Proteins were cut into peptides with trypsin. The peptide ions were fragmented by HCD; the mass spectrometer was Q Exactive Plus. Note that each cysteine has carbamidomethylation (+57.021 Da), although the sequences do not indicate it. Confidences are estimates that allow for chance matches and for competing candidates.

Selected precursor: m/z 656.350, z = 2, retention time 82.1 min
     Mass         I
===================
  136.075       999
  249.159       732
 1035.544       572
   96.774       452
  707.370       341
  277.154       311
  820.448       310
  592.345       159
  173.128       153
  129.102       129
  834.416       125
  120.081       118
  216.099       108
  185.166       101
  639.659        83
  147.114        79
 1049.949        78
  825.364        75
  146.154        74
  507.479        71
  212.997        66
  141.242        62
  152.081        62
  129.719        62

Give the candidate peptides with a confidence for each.
YLSQIDGFQLK [firm]

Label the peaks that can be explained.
[(120.081, "F immonium"), (129.102, "y1-18"), (136.075, "Y immonium"), (147.114, "y1"), (216.099, "internal SQ"), (249.159, "a2"), (277.154, "b2"), (592.345, "y5"), (707.370, "y6"), (820.448, "y7"), (1035.544, "y9")]

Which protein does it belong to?
Transcriptional regulatory protein MalR (malR, O05251, Bacillus subtilis), residues 20 to 30.